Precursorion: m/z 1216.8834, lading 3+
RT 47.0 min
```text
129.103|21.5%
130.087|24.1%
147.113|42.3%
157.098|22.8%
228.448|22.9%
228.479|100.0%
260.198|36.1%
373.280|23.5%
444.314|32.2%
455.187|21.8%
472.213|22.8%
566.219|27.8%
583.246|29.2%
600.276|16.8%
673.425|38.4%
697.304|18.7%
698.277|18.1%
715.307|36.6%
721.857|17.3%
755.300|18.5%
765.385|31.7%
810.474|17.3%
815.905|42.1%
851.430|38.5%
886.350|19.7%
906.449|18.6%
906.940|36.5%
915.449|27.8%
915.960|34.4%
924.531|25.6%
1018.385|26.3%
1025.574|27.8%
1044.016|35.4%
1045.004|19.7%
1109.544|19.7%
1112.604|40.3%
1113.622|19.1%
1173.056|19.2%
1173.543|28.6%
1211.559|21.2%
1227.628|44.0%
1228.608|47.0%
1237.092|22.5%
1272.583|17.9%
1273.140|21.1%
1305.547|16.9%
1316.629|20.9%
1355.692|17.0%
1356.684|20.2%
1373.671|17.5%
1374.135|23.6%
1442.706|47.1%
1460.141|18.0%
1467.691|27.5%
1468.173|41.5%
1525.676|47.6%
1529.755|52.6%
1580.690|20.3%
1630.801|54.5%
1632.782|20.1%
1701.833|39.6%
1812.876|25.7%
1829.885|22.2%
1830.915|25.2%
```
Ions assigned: 147.113 y(1) +K; 260.198 y(2) +L; 373.280 y(3) +L; 444.314 y(4) +A; 673.425 y(6) +TQ; 810.474 y(7) +H; 924.531 y(8) +N; 1025.574 y(9) +T; 1112.604 y(10) +S; 1227.628 y(11) +D; 1355.692 y(12) +Q; 1442.706 y(13) +S; 721.857 y(13)++; 1529.755 y(14) +S; 765.385 y(14)++; 1630.801 y(15) +T; 815.905 y(15)++; 1701.833 y(16) +A; 851.430 y(16)++; 1829.885 y(17) +Q; 915.449 y(17)++; 1044.016 y(20)++ +GTV; 1173.056 y(22)++ +EE; 1237.092 y(23)++ +Q; 1467.691 y(28)++; 157.098 b(2) +VG; 472.213 b(5) +SNN; 600.276 b(6) +Q; 715.307 b(7) +D; 1018.385 b(10) +GMD; 130.087 y(1)-NH3; 1812.876 y(17)-NH3; 906.449 y(17)-H2O++; 906.940 y(17)-NH3++; 1580.690 y(30)-NH3++; 455.187 b(5)-NH3; 583.246 b(6)-NH3; 698.277 b(7)-NH3; 755.300 b(8)-NH3; 886.350 b(9)-NH3; 129.103 a(2); 1356.684 y(12) M+1
Top candidate: VGSNNQDGMDSAQEEGTVQATSSQDSTNHTQALLK
Confidence: 98%
Modifications: none; Bond coverage: 24 of 34; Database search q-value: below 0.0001; From protein: Protein NYNRIN (NYNRIN, Q9P2P1); Protein positions: 287-321; Neutral mass: 3647.628 Da

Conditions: The sample comes from Homo sapiens. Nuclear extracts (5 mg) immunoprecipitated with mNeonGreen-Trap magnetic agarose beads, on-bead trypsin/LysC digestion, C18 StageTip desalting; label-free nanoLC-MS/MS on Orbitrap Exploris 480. Recorded for this sample: strain: HEK-293T; material: nuclear extract; extract: mNeonGreen-Trap immunoprecipitation. Peptides were produced with trypsin as the protease. Acquisition: HCD on Orbitrap Exploris 480.